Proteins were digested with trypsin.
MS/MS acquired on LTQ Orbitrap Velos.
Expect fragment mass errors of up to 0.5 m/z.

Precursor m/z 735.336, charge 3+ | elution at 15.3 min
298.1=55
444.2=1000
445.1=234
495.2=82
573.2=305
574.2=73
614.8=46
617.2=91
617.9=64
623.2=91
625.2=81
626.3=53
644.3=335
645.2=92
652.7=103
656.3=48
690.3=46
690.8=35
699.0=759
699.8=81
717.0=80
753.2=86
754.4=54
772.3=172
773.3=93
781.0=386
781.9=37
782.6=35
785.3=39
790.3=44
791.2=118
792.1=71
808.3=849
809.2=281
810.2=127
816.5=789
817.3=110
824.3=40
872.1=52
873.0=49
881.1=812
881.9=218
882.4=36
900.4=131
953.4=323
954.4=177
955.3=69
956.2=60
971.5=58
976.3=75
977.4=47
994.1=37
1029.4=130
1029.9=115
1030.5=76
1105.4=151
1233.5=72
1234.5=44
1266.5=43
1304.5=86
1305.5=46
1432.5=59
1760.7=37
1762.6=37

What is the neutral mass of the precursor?
First m/z − 1.00728, then × 3: 2202.986 Da.

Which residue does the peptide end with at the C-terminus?
It is lysine (K).

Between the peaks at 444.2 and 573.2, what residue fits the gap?
Peak-to-peak difference 129.0; matches glutamate (E), residue mass 129.0.

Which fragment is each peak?
y4+: 444.2
y4+ M+1: 445.1
b4+: 495.2
y5+: 573.2
y5+ M+1: 574.2
y12++: 614.8
b12++: 617.2
b5+: 623.2
y6+: 644.3
y6+ M+1: 645.2
b13++: 652.7
y14++: 699.0
b14++: 717.0
y7+: 772.3
y7+ M+1: 773.3
b15++: 781.0
b7-H2O+: 790.3
b7-NH3+ or y16++: 791.2
b7+: 808.3
b7+ M+1: 809.2
b16++: 816.5
b17++: 881.1
y8-H2O+: 882.4
y8+: 900.4
y9+: 971.5
b9+: 976.3
b9+ M+1: 977.4
b19++: 994.1
b20++: 1029.4
b10+: 1105.4
b12+: 1233.5
b12+ M+1: 1234.5
b13+: 1304.5
b13+ M+1: 1305.5
b14+: 1432.5
b17+: 1760.7

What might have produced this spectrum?
  MYAEQGQPAEGAAQQAEPEAK (confidence 90%)
  MYAEQGQPADAAAQQAEPEAK (confidence 10%)
Different peptides fit this precursor.

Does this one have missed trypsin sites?
No.

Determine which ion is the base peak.
Peak m/z 444.2 -> y4+: the last 4 residues (PEAK), charge 1+.